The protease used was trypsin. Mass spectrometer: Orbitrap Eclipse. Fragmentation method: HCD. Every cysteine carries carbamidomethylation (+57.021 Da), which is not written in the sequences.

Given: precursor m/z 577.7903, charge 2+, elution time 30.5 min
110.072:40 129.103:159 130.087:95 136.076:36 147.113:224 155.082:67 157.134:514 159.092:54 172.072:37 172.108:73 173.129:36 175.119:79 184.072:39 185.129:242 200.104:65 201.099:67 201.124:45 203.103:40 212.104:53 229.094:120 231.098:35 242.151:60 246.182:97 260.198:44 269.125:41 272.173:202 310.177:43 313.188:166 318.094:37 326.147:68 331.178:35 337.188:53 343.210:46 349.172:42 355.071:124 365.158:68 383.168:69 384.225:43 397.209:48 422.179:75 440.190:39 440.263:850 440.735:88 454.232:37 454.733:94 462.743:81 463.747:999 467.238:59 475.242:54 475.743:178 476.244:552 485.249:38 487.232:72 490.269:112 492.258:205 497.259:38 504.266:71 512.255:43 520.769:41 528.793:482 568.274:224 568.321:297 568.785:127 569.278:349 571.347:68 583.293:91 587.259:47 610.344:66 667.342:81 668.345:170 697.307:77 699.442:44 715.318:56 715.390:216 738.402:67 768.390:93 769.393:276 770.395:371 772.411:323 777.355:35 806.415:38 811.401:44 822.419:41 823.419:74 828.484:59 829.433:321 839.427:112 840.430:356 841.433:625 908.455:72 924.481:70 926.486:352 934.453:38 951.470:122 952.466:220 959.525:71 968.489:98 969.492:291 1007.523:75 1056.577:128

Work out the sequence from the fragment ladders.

From precursor m/z 577.7903 and charge 2+, the neutral mass comes to 1153.566 Da.

The y ladder begins at 19.018 (water plus a proton) and is read from the C-terminus:
y1 175.119: +156.101 = R
y2 272.173: +97.054 = P
y3 343.210: +71.037 = A
y4 440.263: +97.053 = P
y5 568.321: +128.058 = Q
y6 715.390: +147.069 = F
y7 772.411: +57.021 = G
y8 829.433: +57.022 = G
y9 926.486: +97.053 = P
Difference between MH+ and the last y ion: 228.09 = possibly M + P, or N + N (order not shown)

Reading the b ions from the N-terminus, with a proton (1.007) as the start:
b(n) 172.072: +171.065 = possibly G + N (order not shown)
b(n) 229.094: +57.022 = G
b(n) 326.147: +97.053 = P
b(n) 383.168: +57.021 = G
b(n) 440.190: +57.022 = G
b(n) 587.259: +147.069 = F
b(n) 715.318: +128.059 = Q

The steps fix [171.065]GPGGFQPAPR, where a mass stands for residues that they leave open.

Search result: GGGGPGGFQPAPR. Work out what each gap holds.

The gap of 171.065 is GGG, calculated 171.064.
The peptide's calculated mass is 1153.563 Da.

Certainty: 0.99
What each peak is:
ion	m/z
y9(2+)	463.747
y4	440.263
y9	926.486
p-NH3(2+)	569.278
y7	772.411
y8	829.433
y5	568.321
y6	715.390
y10(2+)	492.258
y2	272.173
p-H2O(2+)	568.785
b4	229.094
y1	175.119
b9-H2O	697.307
b7-H2O	422.179
internal-PGGFQ	487.232
b6	383.168
b5	326.147
b6-H2O	365.158
a4	201.099
b9	715.318
internal-GGP	212.104
b8	587.259
y3	343.210
y11-NH3(2+)	512.255
internal-GGGP	269.125
y11(2+)	520.769
b7	440.190
b3	172.072
Likely also present: ALQATVGNSYK (2+), giving y1 147.113, b2 185.129, y2 310.177, b3 313.188, b4 384.225, y3 397.209, y5 568.274, y6 667.342, y7 768.390, y8 839.427